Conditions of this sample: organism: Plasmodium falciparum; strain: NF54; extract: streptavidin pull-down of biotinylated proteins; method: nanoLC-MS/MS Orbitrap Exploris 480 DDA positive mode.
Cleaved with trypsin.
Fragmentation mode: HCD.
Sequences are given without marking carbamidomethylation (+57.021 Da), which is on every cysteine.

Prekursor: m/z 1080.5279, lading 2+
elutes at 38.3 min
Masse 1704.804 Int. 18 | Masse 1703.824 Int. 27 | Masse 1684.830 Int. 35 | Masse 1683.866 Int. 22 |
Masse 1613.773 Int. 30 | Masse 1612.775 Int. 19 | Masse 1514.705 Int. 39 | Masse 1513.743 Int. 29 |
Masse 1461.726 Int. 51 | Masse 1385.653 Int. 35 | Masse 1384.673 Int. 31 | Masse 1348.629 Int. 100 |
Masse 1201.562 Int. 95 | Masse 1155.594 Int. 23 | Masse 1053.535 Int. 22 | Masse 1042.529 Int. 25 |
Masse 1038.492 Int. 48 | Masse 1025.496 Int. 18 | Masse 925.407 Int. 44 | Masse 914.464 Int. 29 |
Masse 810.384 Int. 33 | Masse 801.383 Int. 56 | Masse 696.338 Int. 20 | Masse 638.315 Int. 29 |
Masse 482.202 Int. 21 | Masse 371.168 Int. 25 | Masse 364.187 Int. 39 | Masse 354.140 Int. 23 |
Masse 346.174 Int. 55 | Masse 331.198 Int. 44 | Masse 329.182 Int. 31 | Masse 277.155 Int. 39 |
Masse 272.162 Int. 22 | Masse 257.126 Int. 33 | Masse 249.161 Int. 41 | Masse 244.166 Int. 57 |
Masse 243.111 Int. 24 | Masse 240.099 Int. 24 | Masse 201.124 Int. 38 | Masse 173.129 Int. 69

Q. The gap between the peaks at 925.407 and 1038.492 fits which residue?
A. gap=113.085; residue=leucine or isoleucine (L/I); residue mass=113.084

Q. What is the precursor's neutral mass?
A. The value is 2159.041 Da, the product of (m/z − 1.00728) and 2.

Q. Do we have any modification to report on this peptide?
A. No, none to report.

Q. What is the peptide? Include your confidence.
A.
* SIQQNQLFYLDNSMFSPK	confident, 99%

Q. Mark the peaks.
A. 173.129 a2; 201.124 b2; 243.111 int. QN; 244.166 y2; 257.126 int. QQ; 329.182 b3; 331.198 y3; 371.168 int. QQN; 696.338 y6; 810.384 y7; 925.407 y8; 1038.492 y9; 1201.562 y10; 1348.629 y11; 1461.726 y12; 1703.824 y14
Probably mixed in: YLSIAVENDIQIYNFETK (2+, m/z 1080.55): 277.155 b2; 364.187 b3; 638.315 y5; 801.383 y6; 914.464 y7; 1042.529 y8; 1384.673 y11